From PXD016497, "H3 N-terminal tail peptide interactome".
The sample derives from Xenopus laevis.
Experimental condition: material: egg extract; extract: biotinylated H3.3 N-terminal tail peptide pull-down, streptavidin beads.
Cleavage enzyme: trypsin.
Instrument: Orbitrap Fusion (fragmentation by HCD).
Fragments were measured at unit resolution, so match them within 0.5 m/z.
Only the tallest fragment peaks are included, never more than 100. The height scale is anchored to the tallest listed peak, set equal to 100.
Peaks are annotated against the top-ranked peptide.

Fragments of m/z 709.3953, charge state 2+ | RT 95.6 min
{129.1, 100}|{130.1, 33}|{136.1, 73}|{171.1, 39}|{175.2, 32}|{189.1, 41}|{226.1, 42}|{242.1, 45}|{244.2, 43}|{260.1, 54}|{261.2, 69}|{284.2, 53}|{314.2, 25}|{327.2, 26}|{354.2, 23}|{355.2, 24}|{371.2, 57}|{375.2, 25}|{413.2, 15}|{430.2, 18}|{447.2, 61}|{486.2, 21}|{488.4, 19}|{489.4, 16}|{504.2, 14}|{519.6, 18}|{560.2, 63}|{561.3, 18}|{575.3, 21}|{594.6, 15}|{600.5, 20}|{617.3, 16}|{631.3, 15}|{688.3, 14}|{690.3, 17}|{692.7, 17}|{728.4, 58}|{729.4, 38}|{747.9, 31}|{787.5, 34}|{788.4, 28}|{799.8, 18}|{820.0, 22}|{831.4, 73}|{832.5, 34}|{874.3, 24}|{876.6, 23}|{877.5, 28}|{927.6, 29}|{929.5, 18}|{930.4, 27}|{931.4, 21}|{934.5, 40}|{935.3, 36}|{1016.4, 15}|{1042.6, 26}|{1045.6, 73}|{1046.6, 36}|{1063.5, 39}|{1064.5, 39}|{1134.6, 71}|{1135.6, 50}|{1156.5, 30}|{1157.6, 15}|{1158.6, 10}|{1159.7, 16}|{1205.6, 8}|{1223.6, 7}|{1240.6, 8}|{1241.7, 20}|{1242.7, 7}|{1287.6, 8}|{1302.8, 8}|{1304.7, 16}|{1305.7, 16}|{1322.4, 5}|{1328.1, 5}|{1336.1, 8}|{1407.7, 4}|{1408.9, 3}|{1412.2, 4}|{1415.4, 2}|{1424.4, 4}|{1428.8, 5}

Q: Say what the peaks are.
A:
| m/z | ion |
|---|---|
| 261.2 | y2 |
| 447.2 | y3 |
| 560.2 | y4 |
| 787.5 | y6 |
| 934.5 | y7 |
| 1063.5 | y8 |
| 1134.6 | y9 |
| 1304.7 | y11 |
| 171.1 | b2 |
| 284.2 | b3 |
| 355.2 | b4 |
| 631.3 | b6 |
| 129.1 | y1-H2O |
| 430.2 | y3-NH3 |
| 1287.6 | y11-NH3 |
| 728.4 | b7-NH3 |
| 327.2 | a4 |
| 561.3 | y4 isotope |
| 1135.6 | y9 isotope |
| 1305.7 | y11 isotope |

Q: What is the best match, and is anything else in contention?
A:
1. LGLAEFNILWNK | 99%

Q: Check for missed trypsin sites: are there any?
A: None.

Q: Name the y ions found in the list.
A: y2, y3, y4, y6, y7, y8, y9 and y11.

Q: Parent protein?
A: Calpain-1 catalytic subunit (MGC81785, Q6AX93), residues 604 to 615.